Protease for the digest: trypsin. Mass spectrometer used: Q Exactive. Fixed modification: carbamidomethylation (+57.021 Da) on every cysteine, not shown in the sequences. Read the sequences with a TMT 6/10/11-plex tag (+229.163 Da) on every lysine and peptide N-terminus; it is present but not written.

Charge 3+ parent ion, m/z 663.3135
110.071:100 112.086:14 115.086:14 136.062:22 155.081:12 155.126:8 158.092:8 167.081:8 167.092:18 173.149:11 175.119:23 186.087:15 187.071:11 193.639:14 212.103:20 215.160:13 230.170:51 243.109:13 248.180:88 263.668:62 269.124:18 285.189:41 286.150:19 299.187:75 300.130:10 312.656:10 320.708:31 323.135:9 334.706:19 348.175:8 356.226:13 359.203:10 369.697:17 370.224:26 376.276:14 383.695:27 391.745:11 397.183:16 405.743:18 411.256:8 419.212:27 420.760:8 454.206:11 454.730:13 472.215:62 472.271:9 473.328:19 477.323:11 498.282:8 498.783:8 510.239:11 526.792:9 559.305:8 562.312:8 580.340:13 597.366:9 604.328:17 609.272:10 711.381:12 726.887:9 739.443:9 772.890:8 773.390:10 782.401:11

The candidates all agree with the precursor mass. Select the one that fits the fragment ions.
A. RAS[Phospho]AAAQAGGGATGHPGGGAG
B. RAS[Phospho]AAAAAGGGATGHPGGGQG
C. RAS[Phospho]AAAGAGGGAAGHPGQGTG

Candidate B. Number of matched b and y ions: 6 for A, 8 for B and 5 for C.

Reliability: 99%
Peak assignments:
mz,ion
472.215,y6
609.272,y7
193.639,b1^2
312.656,b3^2
348.175,b4^2
383.695,b5^2
419.212,b6^2
454.730,b7^2
186.087,y2-18
187.071,y2-17
243.109,y3-18
300.130,y4-18
263.668,b3-98^2
597.366,b4-98
299.187,b4-98^2
334.706,b5-98^2
739.443,b6-98
370.224,b6-98^2
405.743,b7-98^2
498.282,b10-98^2
526.792,b11-98^2
562.312,b12-98^2
155.081,internal-PG
212.103,internal-PGG
269.124,internal-PGGG
397.183,internal-PGGGQ
110.071,imm(H)
112.086,imm(R-17)
230.170,tag ion
498.783,b10-98^2 M+1